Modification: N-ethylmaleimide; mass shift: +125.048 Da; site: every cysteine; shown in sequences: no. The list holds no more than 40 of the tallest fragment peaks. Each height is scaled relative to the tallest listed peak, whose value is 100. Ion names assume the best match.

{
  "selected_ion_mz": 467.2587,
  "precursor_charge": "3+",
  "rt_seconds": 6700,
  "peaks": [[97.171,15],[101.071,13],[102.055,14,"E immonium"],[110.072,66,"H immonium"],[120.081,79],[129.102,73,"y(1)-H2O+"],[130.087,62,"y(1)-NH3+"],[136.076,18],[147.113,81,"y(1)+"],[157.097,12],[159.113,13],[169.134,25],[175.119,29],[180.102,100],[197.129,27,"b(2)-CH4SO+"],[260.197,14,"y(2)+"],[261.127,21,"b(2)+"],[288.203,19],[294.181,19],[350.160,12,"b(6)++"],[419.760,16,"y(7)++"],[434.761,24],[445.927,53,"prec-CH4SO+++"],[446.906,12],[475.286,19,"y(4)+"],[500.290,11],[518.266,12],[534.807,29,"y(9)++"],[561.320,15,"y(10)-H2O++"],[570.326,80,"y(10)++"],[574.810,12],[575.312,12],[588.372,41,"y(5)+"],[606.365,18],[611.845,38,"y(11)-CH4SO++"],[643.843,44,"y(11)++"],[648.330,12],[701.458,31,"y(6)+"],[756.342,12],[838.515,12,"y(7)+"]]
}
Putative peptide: LM[+15.9949]ATEHLLNTLK
Est. probability: 99%
Modifications: oxidation on M2
Matched intensity: 62%
Bond coverage: 9 of 11
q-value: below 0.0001
From protein: Golgin-245 (Golgin245, Q9W1R3)
Protein's organism: Drosophila melanogaster
Measured neutral mass: 1398.754 Da
Order not shown by the fragments: T4-E5, N9-T10

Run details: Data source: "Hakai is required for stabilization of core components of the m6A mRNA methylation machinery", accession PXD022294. Biological source: Drosophila melanogaster. The sample: strain: S2R+; material: cells; genotype: control knockdown (lacZ dsRNA). The proteins had been digested by trypsin. Precursors were fragmented using HCD; instrument: Q Exactive Plus.